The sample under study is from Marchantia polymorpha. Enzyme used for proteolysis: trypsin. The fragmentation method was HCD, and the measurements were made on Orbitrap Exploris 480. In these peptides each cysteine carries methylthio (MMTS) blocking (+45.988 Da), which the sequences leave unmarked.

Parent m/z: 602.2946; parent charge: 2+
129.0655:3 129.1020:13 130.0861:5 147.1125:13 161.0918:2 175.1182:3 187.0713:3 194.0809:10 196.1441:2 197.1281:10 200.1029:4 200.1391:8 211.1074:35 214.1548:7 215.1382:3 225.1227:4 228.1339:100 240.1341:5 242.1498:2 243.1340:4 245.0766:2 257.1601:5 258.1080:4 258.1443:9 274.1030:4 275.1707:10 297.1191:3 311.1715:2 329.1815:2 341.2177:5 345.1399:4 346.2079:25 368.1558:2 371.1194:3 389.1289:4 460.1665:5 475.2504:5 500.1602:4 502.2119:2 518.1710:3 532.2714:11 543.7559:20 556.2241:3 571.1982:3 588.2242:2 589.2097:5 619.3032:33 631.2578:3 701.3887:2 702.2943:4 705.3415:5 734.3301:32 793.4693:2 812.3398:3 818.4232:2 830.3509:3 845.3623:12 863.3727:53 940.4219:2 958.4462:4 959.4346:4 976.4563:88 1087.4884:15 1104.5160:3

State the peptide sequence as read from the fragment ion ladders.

The precursor at m/z 602.2946 with charge 2+ has a neutral mass of 1202.575 Da.

With water plus a proton (19.018) as the starting point, the y ladder from the C-terminus reads:
y1 147.1125: +128.0947 = K
y2 275.1707: +128.0582 = Q
y3 346.2079: +71.0372 = A
y4 475.2504: +129.0425 = E
y5 532.2714: +57.0210 = G
y6 619.3032: +87.0318 = S
y7 734.3301: +115.0269 = D
y8 863.3727: +129.0426 = E
y9 976.4563: +113.0836 = L/I
y10 1104.5160: +128.0597 = Q
MH+ - last y ion: 99.07 = V

From a start of one proton (1.007), the b ions read from the N-terminal end:
b2 228.1339: +227.1266 = possibly A + R, or L/I + N, or Q + V
b3 341.2177: +113.0838 = L/I

Spectrum assigned to VQIEDSGEAQK (calc. 1202.578 Da). The masses do not tell L from I, so that choice is not read from the ladders.

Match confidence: 99%
Peak annotations:
129.1020 y1-H2O
130.0861 y1-NH3
147.1125 y1
187.0713 int. GE
200.1029 int. AQ
200.1391 a2
211.1074 b2-NH3
214.1548 int. QI-CO
215.1382 int. IE-CO
225.1227 int. IE-H2O
228.1339 b2
242.1498 int. QI
243.1340 int. IE
245.0766 int. ED
257.1601 y2-H2O
258.1080 int. GEA
258.1443 y2-NH3
274.1030 int. SGE
275.1707 y2
329.1815 y3-NH3
341.2177 b3
345.1399 int. SGEA
346.2079 y3
389.1289 int. EDSG
475.2504 y4
532.2714 y5
543.7559 y10-H2O(2+)
619.3032 y6
734.3301 y7
845.3623 y8-H2O
863.3727 y8
958.4462 y9-H2O
959.4346 y9-NH3
976.4563 y9
1087.4884 y10-NH3
1104.5160 y10